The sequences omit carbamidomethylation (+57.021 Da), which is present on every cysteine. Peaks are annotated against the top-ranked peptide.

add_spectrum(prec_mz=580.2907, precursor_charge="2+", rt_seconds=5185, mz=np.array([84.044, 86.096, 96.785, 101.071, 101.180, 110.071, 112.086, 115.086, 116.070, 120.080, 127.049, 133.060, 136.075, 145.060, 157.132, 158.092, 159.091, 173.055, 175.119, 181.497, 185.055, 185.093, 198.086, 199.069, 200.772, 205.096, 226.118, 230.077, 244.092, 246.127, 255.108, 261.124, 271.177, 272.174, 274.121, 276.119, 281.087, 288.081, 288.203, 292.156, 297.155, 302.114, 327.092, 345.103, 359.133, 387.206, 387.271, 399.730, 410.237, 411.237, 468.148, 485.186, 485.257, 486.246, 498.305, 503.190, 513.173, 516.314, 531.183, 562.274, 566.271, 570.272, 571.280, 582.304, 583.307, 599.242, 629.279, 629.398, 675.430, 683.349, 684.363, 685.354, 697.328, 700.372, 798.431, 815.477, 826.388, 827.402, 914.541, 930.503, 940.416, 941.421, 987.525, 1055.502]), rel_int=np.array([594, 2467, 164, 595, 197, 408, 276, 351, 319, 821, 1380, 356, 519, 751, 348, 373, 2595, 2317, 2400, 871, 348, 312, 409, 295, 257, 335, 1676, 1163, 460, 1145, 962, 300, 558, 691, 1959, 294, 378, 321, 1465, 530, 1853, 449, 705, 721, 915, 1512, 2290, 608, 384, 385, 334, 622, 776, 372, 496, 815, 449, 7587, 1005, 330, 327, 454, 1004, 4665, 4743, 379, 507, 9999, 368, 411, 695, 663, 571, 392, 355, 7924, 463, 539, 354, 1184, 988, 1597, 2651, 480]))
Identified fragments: 175.12 (y1), 288.20 (y2), 387.27 (y3), 516.31 (y4), 629.40 (y5), 815.48 (y6), 930.50 (y7), 987.53 (y8), 173.06 (b2), 230.08 (b3), 345.10 (b4), 531.18 (b5), 158.09 (y1-NH3), 271.18 (y2-NH3), 498.31 (y4-H2O), 399.73 (y6-NH3++), 485.26 (y8-H2O++), 327.09 (b4-H2O), 513.17 (b5-H2O), 145.06 (a2), 503.19 (a5), 571.28 (parent-H2O++), 288.08 (internal-DGD), 302.11 (internal-DW), 359.13 (internal-GDW), 84.04 (imm(E-H2O)), 86.10 (imm(L/I)), 112.09 (imm(R-NH3)), 159.09 (imm(W))
Top candidate: GDGDWLEVLR (confidence 99%)
Molecular formula: C51H78N14O17; Mass error: -0.1 ppm; Matched intensity: 57%; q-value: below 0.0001; Protein match: Tyrosine kinase-like (TKL) protein (TGME49_301270, A0A125YK18); Organism: Toxoplasma gondii; Residues whose order the peaks leave open: G1-D2
Probably mixed in: CLIPQAIDQDPYFR (3+, m/z 579.29): 274.12 (b2), 387.21 (b3), 582.30 (y4), 683.35 (b6), 697.33 (y5), 940.42 (y7)

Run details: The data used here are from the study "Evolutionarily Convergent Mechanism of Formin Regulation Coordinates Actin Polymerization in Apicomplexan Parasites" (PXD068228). Species of origin: Toxoplasma gondii ME49. Recorded for this sample: strain: ME49; extract: in-gel tryptic digest. Enzyme: trypsin. Data acquired on Orbitrap Eclipse.